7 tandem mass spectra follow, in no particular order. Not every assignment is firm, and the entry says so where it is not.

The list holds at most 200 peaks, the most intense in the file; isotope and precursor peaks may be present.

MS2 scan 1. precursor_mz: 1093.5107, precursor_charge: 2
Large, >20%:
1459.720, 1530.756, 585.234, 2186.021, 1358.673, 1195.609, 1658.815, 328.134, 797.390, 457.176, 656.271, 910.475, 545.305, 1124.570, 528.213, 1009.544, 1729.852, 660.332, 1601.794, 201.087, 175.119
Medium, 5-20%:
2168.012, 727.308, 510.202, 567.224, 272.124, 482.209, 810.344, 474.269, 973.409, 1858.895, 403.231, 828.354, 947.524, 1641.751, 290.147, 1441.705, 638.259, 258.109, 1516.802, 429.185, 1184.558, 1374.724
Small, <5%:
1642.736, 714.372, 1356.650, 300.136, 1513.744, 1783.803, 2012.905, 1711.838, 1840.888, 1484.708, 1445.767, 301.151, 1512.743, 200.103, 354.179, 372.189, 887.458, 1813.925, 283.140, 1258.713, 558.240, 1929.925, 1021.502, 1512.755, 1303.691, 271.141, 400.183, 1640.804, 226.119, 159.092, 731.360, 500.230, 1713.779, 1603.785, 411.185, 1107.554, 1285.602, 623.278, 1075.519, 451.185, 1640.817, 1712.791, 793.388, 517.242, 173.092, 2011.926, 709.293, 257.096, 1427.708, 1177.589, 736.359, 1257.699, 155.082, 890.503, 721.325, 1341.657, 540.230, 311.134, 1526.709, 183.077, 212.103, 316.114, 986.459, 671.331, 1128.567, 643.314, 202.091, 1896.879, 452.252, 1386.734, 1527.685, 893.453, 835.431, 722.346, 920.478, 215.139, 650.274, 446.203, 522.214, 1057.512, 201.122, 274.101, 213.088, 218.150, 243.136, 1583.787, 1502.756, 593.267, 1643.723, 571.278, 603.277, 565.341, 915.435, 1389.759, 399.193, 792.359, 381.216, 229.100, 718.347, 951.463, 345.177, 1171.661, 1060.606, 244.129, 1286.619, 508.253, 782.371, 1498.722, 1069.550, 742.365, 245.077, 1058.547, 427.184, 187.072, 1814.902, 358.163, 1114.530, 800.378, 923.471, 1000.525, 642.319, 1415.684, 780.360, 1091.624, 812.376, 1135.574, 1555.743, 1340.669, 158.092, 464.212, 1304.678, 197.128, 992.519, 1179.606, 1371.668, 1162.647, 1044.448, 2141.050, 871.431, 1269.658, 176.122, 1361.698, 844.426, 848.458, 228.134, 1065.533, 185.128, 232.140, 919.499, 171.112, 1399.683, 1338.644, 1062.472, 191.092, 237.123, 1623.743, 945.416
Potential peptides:
1) C[Pyro-carbamidomethyl]LAEAGAATYADVLHDAALDR | likely
Measured neutral mass: 2185.007 Da
Ions assigned: 155.082 int AT-H2O | 158.092 y1-NH3 | 173.092 int AT | 175.119 y1 | 176.122 y1 isotope | 183.077 int AE-H2O | 185.128 int LA | 187.072 int AD | 200.103 int AGA | 201.087 int AE | 202.091 int AE isotope | 226.119 int AAT-H2O | 229.100 a2 | 244.129 int AAT | 257.096 b2 | 258.109 int EAG | 271.141 int AGAA | 272.124 int AEA | 290.147 y2 | 300.136 a3 | 301.151 int GAAT | 328.134 b3 | 403.231 y3 | 451.185 int TYAD | 457.176 b4 | 474.269 y4 | 510.202 b5-H2O | 528.213 b5 | 545.305 y5 | 567.224 b6-H2O | 585.234 b6 | 638.259 b7-H2O | 642.319 y6-H2O | 656.271 b7 | 660.332 y6 | 671.331 y12-NH3++ | 709.293 b8-H2O | 727.308 b8 | 780.360 y7-NH3 | 797.390 y7 | 810.344 b9-H2O | 828.354 b9 | 893.453 y8-NH3 | 910.475 y8 | 973.409 b10-H2O | 992.519 y9-NH3 | 1009.544 y9 | 1044.448 b11-H2O | 1107.554 y10-NH3 | 1124.570 y10 | 1177.589 y11-H2O | 1195.609 y11 | 1340.669 y12-H2O | 1341.657 y12-NH3 | 1358.673 y12 | 1441.705 y13-H2O | 1459.720 y13 | 1512.743 y14-H2O | 1513.744 y14-NH3 | 1526.709 b15 | 1530.756 y14 | 1583.787 y15-H2O | 1601.794 y15 | 1640.804 y16-H2O | 1658.815 y16 | 1711.838 y17-H2O | 1729.852 y17 | 1783.803 b18 | 1840.888 y18-H2O | 1858.895 y18 | 1896.879 b19 | 1929.925 y19 | 2011.926 b20 | 2186.021 parent

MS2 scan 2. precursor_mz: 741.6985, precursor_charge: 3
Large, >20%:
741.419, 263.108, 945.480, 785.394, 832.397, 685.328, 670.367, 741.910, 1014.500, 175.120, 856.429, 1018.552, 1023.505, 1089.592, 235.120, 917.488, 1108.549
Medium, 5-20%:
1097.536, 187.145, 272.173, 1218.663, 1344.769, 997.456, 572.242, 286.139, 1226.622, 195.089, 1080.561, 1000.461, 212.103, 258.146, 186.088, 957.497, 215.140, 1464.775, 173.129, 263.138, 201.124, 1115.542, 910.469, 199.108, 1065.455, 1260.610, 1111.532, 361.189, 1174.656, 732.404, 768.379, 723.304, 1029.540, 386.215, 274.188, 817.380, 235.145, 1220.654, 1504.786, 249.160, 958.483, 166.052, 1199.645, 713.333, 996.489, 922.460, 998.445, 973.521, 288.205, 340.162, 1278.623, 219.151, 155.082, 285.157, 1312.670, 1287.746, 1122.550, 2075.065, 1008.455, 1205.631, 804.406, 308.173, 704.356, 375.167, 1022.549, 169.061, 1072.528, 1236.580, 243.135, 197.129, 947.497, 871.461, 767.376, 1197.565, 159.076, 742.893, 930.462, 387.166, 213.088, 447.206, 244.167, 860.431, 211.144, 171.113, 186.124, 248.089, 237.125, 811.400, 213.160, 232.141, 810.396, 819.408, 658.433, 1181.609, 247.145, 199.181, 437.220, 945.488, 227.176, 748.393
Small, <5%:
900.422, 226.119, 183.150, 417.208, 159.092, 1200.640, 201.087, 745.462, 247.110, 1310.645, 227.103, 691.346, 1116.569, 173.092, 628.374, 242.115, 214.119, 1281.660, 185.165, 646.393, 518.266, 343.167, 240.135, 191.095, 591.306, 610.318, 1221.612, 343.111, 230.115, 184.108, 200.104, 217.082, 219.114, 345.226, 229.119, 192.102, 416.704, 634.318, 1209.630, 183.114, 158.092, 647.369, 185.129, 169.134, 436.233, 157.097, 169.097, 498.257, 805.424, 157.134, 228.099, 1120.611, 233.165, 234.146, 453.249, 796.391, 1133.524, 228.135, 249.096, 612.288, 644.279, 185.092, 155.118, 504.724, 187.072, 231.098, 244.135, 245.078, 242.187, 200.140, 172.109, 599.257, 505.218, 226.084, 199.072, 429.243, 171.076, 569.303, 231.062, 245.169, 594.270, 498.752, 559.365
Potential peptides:
1) RDDGQLFLYTGTAN[Deamidated]GNLNPR | confident
Precursor error: +0.9 ppm
Measured neutral mass: 2222.074 Da
Ions assigned: 158.092 y1-NH3 | 175.120 y1 | 212.103 int GTA-H2O | 230.115 int GTA | 272.173 y2 | 285.157 int GNL | 343.167 b6++ | 386.215 y3 | 387.166 b3 | 416.704 b7++ | 498.752 y10-H2O++ | 572.242 b5 | 670.367 y6 | 685.328 b6 | 785.394 y7 | 804.406 a7 | 832.397 b7 | 856.429 y8 | 910.469 y17-NH3++ | 917.488 a8 | 945.480 b8 | 996.489 y10-H2O | 1014.500 y10 | 1097.536 y11-H2O | 1108.549 b9 | 1115.542 y11 | 1260.610 y12-H2O | 1278.623 y12

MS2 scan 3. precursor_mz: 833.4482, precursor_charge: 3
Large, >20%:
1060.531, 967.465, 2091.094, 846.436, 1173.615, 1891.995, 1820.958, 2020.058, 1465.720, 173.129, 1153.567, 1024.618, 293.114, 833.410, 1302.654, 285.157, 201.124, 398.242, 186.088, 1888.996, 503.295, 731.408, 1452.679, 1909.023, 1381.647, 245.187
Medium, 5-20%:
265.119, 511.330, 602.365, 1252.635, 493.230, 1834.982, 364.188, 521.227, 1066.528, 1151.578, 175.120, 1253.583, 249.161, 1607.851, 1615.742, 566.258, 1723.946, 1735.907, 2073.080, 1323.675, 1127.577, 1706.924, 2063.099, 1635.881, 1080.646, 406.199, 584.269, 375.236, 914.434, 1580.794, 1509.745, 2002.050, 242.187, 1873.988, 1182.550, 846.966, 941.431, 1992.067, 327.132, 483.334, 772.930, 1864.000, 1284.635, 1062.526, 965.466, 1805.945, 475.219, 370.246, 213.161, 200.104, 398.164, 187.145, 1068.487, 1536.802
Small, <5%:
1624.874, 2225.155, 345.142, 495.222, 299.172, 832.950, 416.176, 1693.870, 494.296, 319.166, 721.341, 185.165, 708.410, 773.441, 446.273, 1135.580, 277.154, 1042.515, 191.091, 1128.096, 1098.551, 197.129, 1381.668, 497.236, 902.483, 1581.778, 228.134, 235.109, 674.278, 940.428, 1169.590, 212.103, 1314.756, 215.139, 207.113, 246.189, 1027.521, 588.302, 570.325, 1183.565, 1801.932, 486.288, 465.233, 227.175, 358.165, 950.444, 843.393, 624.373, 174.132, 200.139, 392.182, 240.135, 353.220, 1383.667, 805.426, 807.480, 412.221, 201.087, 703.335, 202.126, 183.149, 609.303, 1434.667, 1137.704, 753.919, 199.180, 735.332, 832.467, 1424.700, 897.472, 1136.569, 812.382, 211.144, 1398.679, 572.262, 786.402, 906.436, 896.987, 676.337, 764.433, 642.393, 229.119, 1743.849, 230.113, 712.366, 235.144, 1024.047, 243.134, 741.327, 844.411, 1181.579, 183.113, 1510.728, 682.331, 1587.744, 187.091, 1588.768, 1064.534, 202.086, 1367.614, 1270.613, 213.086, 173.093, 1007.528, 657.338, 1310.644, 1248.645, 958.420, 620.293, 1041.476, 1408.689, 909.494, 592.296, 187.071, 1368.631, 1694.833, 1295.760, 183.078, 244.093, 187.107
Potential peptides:
1) GQVIIKPGSVTPHTEFEAQAYIL | confident
Precursor error: +0.4 ppm
Measured neutral mass: 2497.323 Da
Ions assigned: 186.088 b2 | 187.091 b2 isotope | 227.175 y2-H2O | 245.187 y2 | 246.189 y2 isotope | 285.157 b3 | 370.246 a4 | 398.242 b4 | 483.334 a5 | 494.296 b5-NH3 | 511.330 b5 | 708.410 b14++ | 741.327 int PHTEFE | 772.930 b15++ | 1080.646 b11 | 1127.577 b21++ | 1314.756 b13 | 1820.958 b17 | 1864.000 a18 | 1873.988 b18-H2O | 1891.995 b18 | 1992.067 a19 | 2002.050 b19-H2O | 2020.058 b19 | 2063.099 a20 | 2073.080 b20-H2O | 2091.094 b20

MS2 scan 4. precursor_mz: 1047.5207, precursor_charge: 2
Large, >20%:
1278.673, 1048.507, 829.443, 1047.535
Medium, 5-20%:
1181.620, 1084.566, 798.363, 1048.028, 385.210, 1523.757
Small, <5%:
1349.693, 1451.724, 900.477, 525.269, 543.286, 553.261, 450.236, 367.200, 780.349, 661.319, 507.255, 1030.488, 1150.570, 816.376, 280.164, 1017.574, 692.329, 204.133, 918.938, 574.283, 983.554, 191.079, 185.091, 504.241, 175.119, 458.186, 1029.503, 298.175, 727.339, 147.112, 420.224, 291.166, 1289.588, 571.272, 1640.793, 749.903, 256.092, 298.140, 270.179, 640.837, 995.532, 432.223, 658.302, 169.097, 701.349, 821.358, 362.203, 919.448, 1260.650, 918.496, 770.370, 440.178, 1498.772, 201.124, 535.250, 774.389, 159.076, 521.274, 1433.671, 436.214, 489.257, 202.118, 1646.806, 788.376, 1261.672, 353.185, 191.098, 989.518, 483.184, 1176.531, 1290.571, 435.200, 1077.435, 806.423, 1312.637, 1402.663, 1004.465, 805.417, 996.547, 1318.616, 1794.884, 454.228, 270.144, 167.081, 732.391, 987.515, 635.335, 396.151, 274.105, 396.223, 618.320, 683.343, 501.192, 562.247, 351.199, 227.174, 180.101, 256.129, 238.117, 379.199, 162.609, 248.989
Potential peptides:
1) N[Deamidated]SAPSISSAPPPSAPPASSVSGK | probable
Precursor error: -0.4 ppm
Measured neutral mass: 2093.027 Da
Ions assigned: 147.112 y1 | 159.076 int SA | 167.081 int PS-H2O | 169.097 int AP | 185.091 int PS | 201.124 int SI | 204.133 y2 | 238.117 int SAP-H2O | 256.092 b3-H2O | 256.129 int SAP | 274.105 b3 | 280.164 int PSI-H2O | 291.166 y3 | 298.175 int PSI | 379.199 int PPPS | 385.210 int PSIS | 440.178 b5-H2O | 450.236 int PPPSA | 458.186 b5 | 521.274 int PSAPPA | 553.261 b6-H2O | 571.272 b6 | 618.320 y7-NH3 | 635.335 y7 | 658.302 b7 | 727.339 b8-H2O | 732.391 y8 | 788.376 a9 | 798.363 b9-H2O | 816.376 b9 | 829.443 y9 | 900.477 y10 | 987.515 y11 | 1084.566 y12 | 1176.531 b13-H2O | 1181.620 y13 | 1260.650 y14-H2O | 1278.673 y14 | 1349.693 y15 | 1523.757 y17

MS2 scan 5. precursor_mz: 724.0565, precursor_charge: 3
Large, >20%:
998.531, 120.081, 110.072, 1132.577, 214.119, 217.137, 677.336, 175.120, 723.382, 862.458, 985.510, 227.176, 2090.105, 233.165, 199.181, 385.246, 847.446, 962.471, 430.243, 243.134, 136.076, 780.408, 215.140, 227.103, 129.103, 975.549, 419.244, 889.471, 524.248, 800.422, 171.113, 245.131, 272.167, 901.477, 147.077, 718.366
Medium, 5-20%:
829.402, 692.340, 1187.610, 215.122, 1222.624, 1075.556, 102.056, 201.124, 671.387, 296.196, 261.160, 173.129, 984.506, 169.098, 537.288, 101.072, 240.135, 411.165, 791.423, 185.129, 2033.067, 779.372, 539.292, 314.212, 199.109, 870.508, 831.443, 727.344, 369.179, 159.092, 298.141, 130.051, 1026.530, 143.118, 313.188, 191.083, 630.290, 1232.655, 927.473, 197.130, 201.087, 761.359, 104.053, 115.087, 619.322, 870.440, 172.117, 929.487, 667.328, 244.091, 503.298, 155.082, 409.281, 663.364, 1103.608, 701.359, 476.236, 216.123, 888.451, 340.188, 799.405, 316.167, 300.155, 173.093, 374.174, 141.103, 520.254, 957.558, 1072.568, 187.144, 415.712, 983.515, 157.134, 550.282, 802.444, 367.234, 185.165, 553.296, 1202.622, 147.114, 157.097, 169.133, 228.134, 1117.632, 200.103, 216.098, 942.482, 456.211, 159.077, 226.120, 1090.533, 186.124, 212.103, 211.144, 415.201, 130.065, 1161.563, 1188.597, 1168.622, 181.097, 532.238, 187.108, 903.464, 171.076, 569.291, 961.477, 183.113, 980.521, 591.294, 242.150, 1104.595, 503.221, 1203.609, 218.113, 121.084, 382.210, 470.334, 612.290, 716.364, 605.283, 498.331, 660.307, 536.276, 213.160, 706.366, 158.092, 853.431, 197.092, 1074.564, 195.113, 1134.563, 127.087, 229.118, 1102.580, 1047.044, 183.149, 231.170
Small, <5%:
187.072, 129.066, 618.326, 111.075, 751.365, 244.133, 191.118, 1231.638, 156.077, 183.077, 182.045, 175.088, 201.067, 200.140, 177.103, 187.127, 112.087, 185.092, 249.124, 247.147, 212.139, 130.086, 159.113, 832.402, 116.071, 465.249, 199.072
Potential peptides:
1) YPAAEIATAIGLPTEQLPGTR as its M+1 isotope | probable
Measured neutral mass: 2169.148 Da (M+1 peak)
Ions assigned: 101.072 Imm-Q | 102.056 Imm-E | 112.087 Imm-R-NH3 | 136.076 Imm-Y | 158.092 y1-NH3 | 175.120 y1 | 272.167 y5++ | 430.243 y4 | 532.238 b5 | 671.387 y6 | 716.364 b7 | 799.405 b8-H2O | 800.422 y7 | 870.440 b9-H2O | 888.451 b9 | 901.477 y8 | 980.521 y9-H2O | 983.515 b10-H2O | 998.531 y9

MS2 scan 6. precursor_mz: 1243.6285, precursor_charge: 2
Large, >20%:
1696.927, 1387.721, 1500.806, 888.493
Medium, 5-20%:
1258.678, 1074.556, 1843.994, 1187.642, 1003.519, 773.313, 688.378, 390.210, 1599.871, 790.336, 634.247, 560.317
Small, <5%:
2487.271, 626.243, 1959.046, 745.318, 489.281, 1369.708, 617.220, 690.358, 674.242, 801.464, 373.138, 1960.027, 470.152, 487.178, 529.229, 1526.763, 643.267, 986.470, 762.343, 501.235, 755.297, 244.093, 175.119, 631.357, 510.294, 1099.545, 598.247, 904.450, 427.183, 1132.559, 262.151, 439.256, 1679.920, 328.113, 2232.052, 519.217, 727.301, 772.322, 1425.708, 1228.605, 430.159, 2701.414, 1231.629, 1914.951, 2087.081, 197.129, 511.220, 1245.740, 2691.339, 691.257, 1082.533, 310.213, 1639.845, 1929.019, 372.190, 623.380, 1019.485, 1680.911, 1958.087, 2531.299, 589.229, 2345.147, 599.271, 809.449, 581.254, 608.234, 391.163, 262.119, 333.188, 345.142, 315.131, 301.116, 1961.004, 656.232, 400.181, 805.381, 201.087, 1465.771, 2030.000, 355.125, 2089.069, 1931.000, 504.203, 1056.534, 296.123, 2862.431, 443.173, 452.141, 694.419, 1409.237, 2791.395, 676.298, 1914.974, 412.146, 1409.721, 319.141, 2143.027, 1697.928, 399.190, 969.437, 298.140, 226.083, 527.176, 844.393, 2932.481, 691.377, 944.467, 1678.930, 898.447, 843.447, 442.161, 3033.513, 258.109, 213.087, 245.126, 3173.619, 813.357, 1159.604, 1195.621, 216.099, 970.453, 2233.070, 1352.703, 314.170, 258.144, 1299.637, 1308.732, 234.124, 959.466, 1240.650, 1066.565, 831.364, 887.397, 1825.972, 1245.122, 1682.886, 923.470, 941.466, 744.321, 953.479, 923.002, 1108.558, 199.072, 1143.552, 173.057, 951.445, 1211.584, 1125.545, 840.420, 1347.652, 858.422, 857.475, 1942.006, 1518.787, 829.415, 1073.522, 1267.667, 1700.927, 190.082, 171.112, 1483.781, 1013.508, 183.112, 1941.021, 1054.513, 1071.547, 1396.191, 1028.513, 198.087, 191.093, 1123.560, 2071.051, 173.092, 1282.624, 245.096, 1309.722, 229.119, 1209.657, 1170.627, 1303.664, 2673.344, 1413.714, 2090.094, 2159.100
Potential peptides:
1) GVN[Deamidated]GAENFPVIEALADSLGAAVGASR | probable
Precursor error: -1.0 ppm
Measured neutral mass: 2485.242 Da
Ions assigned: 171.112 int LG | 173.057 int N[Deamidated]G | 173.092 int AE-CO | 175.119 y1 | 197.129 int PV | 198.087 int GAS-H2O | 201.087 int AE | 216.099 int GAS | 226.083 int EN-H2O | 234.124 int NF-CO | 244.093 int EN | 245.096 int EN isotope | 245.126 y2-NH3 | 258.109 int GAE | 258.144 int SLG | 262.119 int NF | 262.151 y2 | 310.213 int PVI | 314.170 int IEA | 315.131 int AEN | 333.188 y3 | 372.190 a5 | 373.138 int N[Deamidated]GAE | 390.210 y4 | 391.163 int ENF | 400.181 b5 | 439.256 int PVIE | 489.281 y5 | 501.235 a6 | 510.294 int PVIEA | 511.220 b6-H2O | 529.229 b6 | 560.317 y6 | 623.380 int PVIEAL | 626.243 b7-NH3 | 631.357 y7 | 643.267 b7 | 688.378 y8 | 762.343 a8 | 772.322 b8-H2O | 773.313 b8-NH3 | 790.336 b8 | 801.464 y9 | 887.397 b9 | 888.493 y10 | 969.437 b10-NH3 | 986.470 b10 | 1003.519 y11 | 1071.547 a11 | 1074.556 y12 | 1099.545 b11 | 1187.642 y13 | 1258.678 y14 | 1299.637 b13 | 1369.708 y15-H2O | 1387.721 y15 | 1483.781 y16-NH3 | 1500.806 y16 | 1599.871 y17 | 1678.930 y18-H2O | 1696.927 y18 | 1697.928 y18 isotope | 1825.972 y19-H2O | 1843.994 y19 | 1941.021 y20-NH3 | 2087.081 y21

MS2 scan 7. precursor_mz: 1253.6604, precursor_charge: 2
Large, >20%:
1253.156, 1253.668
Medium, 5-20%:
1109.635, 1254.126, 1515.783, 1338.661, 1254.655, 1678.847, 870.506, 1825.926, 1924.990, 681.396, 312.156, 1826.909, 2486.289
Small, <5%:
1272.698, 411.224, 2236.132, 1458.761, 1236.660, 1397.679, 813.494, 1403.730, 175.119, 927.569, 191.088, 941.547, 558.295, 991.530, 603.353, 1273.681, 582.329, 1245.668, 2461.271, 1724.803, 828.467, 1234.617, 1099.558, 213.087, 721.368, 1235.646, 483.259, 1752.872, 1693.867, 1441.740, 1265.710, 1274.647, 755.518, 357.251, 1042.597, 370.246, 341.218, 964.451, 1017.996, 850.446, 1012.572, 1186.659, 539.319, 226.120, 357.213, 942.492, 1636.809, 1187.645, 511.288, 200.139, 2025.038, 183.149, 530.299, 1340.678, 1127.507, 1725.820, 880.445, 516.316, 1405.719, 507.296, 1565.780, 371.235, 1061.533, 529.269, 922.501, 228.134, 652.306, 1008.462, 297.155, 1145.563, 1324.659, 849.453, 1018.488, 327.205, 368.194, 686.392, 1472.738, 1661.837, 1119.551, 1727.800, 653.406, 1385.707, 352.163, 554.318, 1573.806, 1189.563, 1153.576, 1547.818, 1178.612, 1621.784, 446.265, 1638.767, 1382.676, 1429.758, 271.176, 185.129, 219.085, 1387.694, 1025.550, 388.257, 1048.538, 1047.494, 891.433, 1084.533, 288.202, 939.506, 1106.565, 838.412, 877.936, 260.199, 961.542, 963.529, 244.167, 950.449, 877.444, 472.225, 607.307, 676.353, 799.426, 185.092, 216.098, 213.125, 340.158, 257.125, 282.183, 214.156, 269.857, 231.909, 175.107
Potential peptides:
1) AAKPDVVFYGGEYPAAGPLSQQLK | probable
Precursor error: +6.3 ppm
Measured neutral mass: 2505.306 Da
Ions assigned: 185.092 int PD-CO | 200.139 int AK | 213.087 int PD | 216.098 int SQ | 226.120 int AGP | 257.125 int QQ | 260.199 y2 | 271.176 b3 | 297.155 int PAAG | 312.156 int PDV | 370.246 y3-H2O | 371.235 y3-NH3 | 388.257 y3 | 411.224 int PDVV | 483.259 b5 | 507.296 int PAAGPL | 516.316 y4 | 558.295 int PDVVF | 582.329 b6 | 603.353 y5 | 653.406 a7 | 681.396 b7 | 721.368 y14-NH3++ | 813.494 y7 | 828.467 b8 | 838.412 b17-H2O++ | 870.506 y8 | 941.547 y9 | 963.529 a9 | 991.530 b9 | 1012.572 y10 | 1048.538 b10 | 1061.533 y20-NH3++ | 1109.635 y11 | 1234.617 b12 | 1272.698 y12 | 1397.679 b13 | 1441.740 y14-NH3 | 1458.761 y14 | 1515.783 y15 | 1565.780 b15 | 1636.809 b16 | 1661.837 y16-NH3 | 1678.847 y16 | 1825.926 y17 | 1924.990 y18 | 2236.132 y21

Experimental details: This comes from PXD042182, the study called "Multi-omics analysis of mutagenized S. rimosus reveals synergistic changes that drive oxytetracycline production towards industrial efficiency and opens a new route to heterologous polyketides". Derived from Streptomyces rimosus subsp. rimosus. The protease used was trypsin. Instrument of acquisition: Q Exactive HF. The software merged each recognised isotope cluster into one peak at charge 1.